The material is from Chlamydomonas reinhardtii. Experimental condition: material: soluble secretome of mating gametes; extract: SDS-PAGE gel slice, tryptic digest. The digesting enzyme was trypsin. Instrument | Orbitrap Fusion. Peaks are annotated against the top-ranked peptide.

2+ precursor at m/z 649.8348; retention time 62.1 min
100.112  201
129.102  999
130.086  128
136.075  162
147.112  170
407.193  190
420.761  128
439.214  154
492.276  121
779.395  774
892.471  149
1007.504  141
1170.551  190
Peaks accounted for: 129.102: y_1-H2O+, 130.086: y_1-NH3+, 136.075: imm Y, 147.112: y_1+, 407.193: b_3+, 439.214: y_3+, 779.395: y_7+, 892.471: y_8+, 1007.504: y_9+, 1170.551: y_10+
Ranking:
  KYDIPTAAYEK (prob. 0.99)
Modifications: none
Calculated monoisotopic mass: 1297.6554 Da
Matched intensity: 87%
Protein match: phosphoribosylamine--glycine ligase (CHLRE_18g749497v5, A0A2K3CNK2)
Protein positions: 146-156
Taxon: Chlamydomonas reinhardtii
Measured neutral mass: 1297.655 Da
Residues the ladder does not order: P5-A8, Y9-E10